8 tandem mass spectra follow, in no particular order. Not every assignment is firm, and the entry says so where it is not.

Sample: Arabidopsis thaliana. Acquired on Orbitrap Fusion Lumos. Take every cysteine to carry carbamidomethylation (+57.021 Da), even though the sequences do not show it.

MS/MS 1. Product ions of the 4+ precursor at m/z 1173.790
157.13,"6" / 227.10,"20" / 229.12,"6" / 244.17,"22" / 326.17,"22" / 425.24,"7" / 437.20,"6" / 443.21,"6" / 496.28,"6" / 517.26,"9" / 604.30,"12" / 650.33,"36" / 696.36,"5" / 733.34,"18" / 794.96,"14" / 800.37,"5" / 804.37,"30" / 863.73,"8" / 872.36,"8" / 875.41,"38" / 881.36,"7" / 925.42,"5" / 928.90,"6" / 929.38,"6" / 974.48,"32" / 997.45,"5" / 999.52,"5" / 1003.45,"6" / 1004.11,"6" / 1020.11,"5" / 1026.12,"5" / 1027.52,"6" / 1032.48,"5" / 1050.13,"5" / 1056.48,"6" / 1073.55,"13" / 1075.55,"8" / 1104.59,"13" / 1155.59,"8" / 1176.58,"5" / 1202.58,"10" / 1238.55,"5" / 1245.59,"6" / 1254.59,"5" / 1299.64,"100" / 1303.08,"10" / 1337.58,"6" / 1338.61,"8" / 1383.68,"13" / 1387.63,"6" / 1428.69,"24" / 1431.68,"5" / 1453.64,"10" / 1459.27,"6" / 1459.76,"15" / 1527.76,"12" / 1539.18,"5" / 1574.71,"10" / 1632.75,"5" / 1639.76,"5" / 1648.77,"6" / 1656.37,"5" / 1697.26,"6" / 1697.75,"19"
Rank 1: no confident match

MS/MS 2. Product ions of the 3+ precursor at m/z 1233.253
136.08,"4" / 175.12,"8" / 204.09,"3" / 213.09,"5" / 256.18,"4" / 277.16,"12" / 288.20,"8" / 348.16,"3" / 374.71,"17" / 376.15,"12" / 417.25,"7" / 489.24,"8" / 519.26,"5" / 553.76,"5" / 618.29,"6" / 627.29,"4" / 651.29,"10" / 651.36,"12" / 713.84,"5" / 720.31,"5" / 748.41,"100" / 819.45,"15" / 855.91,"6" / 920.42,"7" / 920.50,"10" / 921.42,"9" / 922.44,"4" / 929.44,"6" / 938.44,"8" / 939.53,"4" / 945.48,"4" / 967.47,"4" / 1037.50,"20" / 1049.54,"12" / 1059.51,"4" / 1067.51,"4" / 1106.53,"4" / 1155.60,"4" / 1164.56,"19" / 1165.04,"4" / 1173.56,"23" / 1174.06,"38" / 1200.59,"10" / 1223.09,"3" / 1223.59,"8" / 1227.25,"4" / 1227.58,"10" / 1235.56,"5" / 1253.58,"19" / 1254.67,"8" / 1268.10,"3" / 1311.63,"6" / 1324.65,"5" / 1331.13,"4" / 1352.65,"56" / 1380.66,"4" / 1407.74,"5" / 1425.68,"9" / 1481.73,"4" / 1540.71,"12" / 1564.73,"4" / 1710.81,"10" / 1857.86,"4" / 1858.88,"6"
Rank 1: VRS(ph)EVSSIVSEVPDYLFGLDNFDETAPPHELR
ID confidence: 0.95
Explained peaks:
mz,ion
136.08,imm Y
175.12,y1
213.09,PD internal
256.18,b2
277.16,b5-H3PO4²⁺
288.20,y2
374.71,y6²⁺
376.15,PDY internal
417.25,y3
489.24,PDYL internal
519.26,b9²⁺
553.76,b10-H2O²⁺
618.29,b11-H2O²⁺
627.29,b11²⁺
651.29,b5
651.36,y5
720.31,b6-H2O
748.41,y6
819.45,y7
855.91,y15²⁺
920.42,b8-H2O
920.50,y8
921.42,b8-NH3
922.44,b8-NH3 isotope
929.44,y16²⁺
938.44,b8
939.53,b9-H3PO4
945.48,b17-H3PO4²⁺
1037.50,b9
1049.54,y9
1067.51,y18²⁺
1106.53,b10-H2O
1155.60,b11-H3PO4
1164.56,y10
1165.04,y20-NH3²⁺
1173.56,y20²⁺
1174.06,y20²⁺ isotope
1200.59,prec-H3PO4³⁺
1223.09,y21²⁺
1223.59,y21²⁺ isotope
1227.25,prec-H2O³⁺
1227.58,prec-NH3³⁺
1235.56,b11-H2O
1253.58,b11
1254.67,b12-H3PO4
1311.63,y11
1324.65,a12
1331.13,y23²⁺
1352.65,b12
1380.66,y24²⁺
1425.68,y12
1540.71,y13
1564.73,b14
1710.81,y15
1857.86,y16
1858.88,y16 isotope

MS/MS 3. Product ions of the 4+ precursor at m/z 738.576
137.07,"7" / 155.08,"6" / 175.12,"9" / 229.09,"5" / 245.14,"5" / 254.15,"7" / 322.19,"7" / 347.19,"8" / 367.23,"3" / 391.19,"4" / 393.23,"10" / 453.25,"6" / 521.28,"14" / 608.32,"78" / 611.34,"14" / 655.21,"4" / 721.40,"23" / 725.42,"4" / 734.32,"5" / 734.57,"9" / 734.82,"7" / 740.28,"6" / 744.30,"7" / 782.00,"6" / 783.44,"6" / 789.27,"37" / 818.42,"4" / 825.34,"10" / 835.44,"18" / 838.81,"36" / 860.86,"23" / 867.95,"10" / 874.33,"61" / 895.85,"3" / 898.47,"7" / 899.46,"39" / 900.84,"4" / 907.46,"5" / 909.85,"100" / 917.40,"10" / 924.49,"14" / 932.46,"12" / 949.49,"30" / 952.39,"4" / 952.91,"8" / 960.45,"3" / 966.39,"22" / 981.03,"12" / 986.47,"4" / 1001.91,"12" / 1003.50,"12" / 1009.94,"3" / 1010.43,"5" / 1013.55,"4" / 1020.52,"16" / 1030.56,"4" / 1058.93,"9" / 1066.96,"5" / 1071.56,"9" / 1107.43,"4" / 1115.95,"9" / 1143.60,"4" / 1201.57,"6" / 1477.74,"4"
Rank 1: TRDS(ph)DEEDRDYDVAALANNLSQAFR
ID confidence: 0.65
Competing matches: T(ph)RDSDEEDRDYDVAALANNLSQAFR - 0.35
Explained peaks for the first candidate:
mz,ion
175.12,y1
229.09,NN internal
322.19,y2
393.23,y3
521.28,y4
608.32,y5
655.21,b5
721.40,y6
734.32,prec-NH3⁴⁺
734.57,prec-NH3⁴⁺ isotope
734.82,prec-NH3⁴⁺ 2nd isotope
740.28,b12-H3PO4²⁺
744.30,b19³⁺
782.00,b20³⁺
789.27,b12²⁺
818.42,y7-NH3
825.34,b14-H3PO4²⁺
835.44,y7
838.81,b13²⁺
860.86,b15-H3PO4²⁺
874.33,b14²⁺
900.84,b15-H2O²⁺
909.85,b15²⁺
917.40,b16-H3PO4²⁺
932.46,y8-NH3
949.49,y8
952.91,b17-H3PO4²⁺
966.39,b16²⁺
1001.91,b17²⁺
1003.50,y9-NH3
1009.94,b18-H3PO4²⁺
1010.43,b18-H3PO4²⁺ isotope
1020.52,y9
1058.93,b18²⁺
1066.96,b19-H3PO4²⁺
1107.43,b19-NH3²⁺
1115.95,b19²⁺

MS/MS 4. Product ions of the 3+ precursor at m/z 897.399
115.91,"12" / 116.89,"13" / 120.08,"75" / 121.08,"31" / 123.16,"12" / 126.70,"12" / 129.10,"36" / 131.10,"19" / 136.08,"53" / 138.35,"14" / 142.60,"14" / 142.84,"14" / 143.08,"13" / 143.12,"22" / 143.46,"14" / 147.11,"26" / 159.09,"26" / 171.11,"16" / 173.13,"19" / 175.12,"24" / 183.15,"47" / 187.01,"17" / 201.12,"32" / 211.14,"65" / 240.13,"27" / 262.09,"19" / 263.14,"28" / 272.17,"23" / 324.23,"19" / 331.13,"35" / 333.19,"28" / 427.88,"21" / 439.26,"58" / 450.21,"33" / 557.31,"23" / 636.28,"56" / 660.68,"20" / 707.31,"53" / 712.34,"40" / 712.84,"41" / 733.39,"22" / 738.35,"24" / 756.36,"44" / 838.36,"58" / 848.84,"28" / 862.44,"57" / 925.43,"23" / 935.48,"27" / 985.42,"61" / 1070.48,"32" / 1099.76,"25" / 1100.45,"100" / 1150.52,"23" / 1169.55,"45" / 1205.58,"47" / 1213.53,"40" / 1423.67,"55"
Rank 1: no peptide assigned

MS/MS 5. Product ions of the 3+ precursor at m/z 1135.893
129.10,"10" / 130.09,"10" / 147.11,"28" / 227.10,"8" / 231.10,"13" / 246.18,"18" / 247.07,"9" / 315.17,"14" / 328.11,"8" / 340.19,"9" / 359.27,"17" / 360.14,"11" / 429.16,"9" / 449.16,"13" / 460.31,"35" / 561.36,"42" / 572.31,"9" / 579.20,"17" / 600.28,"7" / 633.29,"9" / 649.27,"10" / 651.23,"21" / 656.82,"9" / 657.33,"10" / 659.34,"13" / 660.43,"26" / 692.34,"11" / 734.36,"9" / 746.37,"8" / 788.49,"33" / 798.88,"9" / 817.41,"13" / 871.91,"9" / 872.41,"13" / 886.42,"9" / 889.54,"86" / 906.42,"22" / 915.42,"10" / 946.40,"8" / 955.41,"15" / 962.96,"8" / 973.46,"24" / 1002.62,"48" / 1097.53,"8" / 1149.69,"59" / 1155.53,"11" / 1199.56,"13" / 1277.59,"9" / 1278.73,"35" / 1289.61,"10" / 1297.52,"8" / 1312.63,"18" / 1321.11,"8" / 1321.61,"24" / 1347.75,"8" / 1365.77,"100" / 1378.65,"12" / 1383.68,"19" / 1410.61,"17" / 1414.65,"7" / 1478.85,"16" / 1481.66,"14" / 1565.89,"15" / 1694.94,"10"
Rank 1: NSLKESSASS(ph)PELATEESISEFLTQVTTLVK
ID confidence: 0.70
Competing matches: NSLKESSAS(ph)SPELATEESISEFLTQVTTLVK - 0.30
Explained peaks for the first candidate:
mz,ion
129.10,y1-H2O
130.09,y1-NH3
147.11,y1
227.10,PE internal
231.10,TE internal
246.18,y2
315.17,b3
340.19,PEL internal
359.27,y3
360.14,TEE internal
460.31,y4
561.36,y5
572.31,b5
600.28,b12-H3PO4²⁺
649.27,b12²⁺
656.82,b13-H3PO4²⁺
657.33,b13-H3PO4²⁺ isotope
659.34,b6
660.43,y6
692.34,b14-H3PO4²⁺
746.37,b7
788.49,y7
817.41,b8
871.91,b17-H3PO4²⁺
872.41,b17-H3PO4²⁺ isotope
886.42,b9-H2O
889.54,y8
915.42,b18-H3PO4²⁺
955.41,b18-H2O²⁺
973.46,b10-H3PO4
1002.62,y9
1149.69,y10
1199.56,b12-H3PO4
1278.73,y11
1297.52,b12
1312.63,b13-H3PO4
1347.75,y12-H2O
1365.77,y12
1383.68,b14-H3PO4
1410.61,b13
1414.65,b26-NH3²⁺
1478.85,y13
1481.66,b14
1565.89,y14

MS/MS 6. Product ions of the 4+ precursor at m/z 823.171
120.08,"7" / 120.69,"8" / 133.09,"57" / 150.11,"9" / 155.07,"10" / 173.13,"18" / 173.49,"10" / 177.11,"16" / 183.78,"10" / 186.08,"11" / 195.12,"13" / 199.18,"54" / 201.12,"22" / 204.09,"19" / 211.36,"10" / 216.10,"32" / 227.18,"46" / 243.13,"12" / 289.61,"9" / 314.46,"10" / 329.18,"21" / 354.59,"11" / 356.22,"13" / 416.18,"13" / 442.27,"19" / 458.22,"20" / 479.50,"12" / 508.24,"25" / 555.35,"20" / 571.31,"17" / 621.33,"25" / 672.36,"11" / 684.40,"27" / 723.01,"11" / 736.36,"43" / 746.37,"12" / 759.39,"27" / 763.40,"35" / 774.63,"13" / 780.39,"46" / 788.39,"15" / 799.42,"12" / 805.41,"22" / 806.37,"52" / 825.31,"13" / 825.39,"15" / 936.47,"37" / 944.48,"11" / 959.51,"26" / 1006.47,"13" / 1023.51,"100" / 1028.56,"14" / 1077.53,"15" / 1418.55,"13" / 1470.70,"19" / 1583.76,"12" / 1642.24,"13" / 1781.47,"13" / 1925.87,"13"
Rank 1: not identified

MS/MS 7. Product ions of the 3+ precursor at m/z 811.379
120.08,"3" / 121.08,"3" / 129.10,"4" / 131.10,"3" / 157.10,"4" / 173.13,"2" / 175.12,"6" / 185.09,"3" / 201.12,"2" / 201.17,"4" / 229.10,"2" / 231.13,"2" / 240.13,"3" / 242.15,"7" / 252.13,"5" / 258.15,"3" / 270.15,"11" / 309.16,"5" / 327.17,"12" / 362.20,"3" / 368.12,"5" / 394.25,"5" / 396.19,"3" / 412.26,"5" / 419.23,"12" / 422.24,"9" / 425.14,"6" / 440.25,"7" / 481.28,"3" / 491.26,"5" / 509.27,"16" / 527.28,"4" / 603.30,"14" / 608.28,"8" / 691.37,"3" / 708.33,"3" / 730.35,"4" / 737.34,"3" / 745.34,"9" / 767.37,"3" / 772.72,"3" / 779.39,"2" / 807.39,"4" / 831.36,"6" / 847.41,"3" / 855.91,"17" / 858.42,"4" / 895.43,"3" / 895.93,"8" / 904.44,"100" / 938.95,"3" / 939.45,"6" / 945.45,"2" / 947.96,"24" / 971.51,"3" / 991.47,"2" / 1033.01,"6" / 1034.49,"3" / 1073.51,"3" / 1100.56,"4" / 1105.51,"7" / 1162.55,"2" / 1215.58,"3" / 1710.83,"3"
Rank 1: S(ph)SLGLSPPGNNLDELLHGNFDR
ID confidence: 0.65
Competing matches: SS(ph)LGLSPPGNNLDELLHGNFDR - 0.30
Explained peaks for the first candidate:
mz,ion
120.08,imm F
157.10,SP-CO internal
173.13,SL-CO internal
175.12,y1
185.09,SP internal
201.12,SL internal
229.10,NN internal
240.13,SLG-H2O internal
252.13,PPG internal
258.15,SLG internal
270.15,b3-H3PO4
327.17,b4-H3PO4
368.12,b3
425.14,b4
440.25,b5-H3PO4
527.28,b6-H3PO4
608.28,y5
745.34,y6
807.39,y14²⁺
847.41,y15-NH3²⁺
855.91,y15²⁺
858.42,y7
895.43,y16-H2O²⁺
895.93,y16-NH3²⁺
904.44,y16²⁺
938.95,y17-H2O²⁺
939.45,y17-NH3²⁺
947.96,y17²⁺
971.51,y8
1033.01,y19²⁺
1100.56,y9
1215.58,y10
1710.83,y15

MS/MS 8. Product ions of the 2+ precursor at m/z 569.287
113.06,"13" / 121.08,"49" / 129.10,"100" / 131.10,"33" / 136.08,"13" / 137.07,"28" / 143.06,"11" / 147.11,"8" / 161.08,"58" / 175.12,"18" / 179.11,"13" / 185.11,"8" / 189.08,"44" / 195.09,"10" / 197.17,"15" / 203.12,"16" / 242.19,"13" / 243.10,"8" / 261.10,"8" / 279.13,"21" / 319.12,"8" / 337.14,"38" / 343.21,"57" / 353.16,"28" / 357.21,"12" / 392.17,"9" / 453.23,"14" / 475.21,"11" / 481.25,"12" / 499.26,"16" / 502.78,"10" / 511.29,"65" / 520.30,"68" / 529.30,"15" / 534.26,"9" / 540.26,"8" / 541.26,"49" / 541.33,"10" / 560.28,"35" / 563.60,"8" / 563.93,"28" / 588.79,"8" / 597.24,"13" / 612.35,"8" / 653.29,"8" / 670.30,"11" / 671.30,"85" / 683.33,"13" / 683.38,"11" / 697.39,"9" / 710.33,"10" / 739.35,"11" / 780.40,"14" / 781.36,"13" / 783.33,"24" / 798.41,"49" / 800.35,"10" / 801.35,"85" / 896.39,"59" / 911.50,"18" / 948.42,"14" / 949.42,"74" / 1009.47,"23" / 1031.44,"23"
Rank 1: KIDALSS(ph)PAR
ID confidence: 0.85
Competing matches: KIDALS(ph)SPAR - 0.15
Explained peaks for the first candidate:
mz,ion
175.12,y1
242.19,b2
343.21,y3
357.21,b3
499.26,y5-H3PO4
520.30,prec-H3PO4²⁺
541.33,b5
560.28,prec-H2O²⁺
597.24,y5
612.35,y6-H3PO4
683.38,y7-H3PO4
697.39,b7-H3PO4
710.33,y6
781.36,y7
798.41,y8-H3PO4
896.39,y8
911.50,y9-H3PO4
1009.47,y9